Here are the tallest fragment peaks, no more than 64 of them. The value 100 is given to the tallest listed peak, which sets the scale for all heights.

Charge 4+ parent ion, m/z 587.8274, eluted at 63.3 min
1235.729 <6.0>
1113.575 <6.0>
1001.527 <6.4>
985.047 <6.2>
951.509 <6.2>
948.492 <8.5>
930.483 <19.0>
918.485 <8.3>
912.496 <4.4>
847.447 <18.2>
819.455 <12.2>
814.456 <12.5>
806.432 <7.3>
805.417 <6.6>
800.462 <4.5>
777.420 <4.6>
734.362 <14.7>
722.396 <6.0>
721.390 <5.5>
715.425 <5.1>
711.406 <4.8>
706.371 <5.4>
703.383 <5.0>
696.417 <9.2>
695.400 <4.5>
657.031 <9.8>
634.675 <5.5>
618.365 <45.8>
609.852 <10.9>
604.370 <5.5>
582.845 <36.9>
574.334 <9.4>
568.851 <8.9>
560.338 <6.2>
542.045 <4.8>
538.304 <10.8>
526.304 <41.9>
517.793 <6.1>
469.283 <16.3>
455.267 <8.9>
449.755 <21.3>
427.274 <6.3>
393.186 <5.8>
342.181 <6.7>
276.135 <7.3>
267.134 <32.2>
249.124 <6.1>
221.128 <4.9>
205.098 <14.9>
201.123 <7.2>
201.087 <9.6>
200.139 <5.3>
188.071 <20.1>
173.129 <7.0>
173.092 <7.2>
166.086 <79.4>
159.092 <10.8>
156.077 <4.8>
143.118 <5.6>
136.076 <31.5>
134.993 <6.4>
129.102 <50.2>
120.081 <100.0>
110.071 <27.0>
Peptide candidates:
* KRKPADLQNLAPGTHPPFITF (prob. 99%)
Modifications: none | Elemental formula: C109H170N30O28 | Monoisotopic mass: 2347.2801 Da | Mass error: +0.2 ppm | Explained intensity: 56% | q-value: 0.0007 | Protein match: Chloride intracellular channel protein 4 (CLIC4, Q9Y696) | Position in protein: 60-80 | Organism: Homo sapiens | Observed mass: 2347.280 Da
Marked peaks:
| m/z | ion |
|---|---|
| 110.071 | imm(H) |
| 120.081 | imm(F) |
| 166.086 | y1 |
| 249.124 | y2-H2O |
| 267.134 | y2 |
| 342.181 | int. PPF |
| 393.186 | int. PGTH |
| 455.267 | int. PPFI |
| 469.283 | b8(2+) |
| 517.793 | b9-NH3(2+) |
| 526.304 | b9(2+) |
| 574.334 | b10-NH3(2+) |
| 582.845 | b10(2+) |
| 609.852 | b11-NH3(2+) |
| 618.365 | b11(2+) |
| 657.031 | b18(3+) |
| 695.400 | b13(2+) |
| 696.417 | b6 |
| 703.383 | y6-H2O |
| 706.371 | y13(2+) |
| 721.390 | y6 |
| 814.456 | b15(2+) |
| 985.047 | b18(2+) |
| 1113.575 | y10 |
| 1235.729 | b11 |

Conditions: Species listed for the study: Escherichia coli and Homo sapiens. The peptides were not produced by a protease digestion step. Tandem mass spectra were obtained on Orbitrap Exploris 480 by means of HCD fragmentation.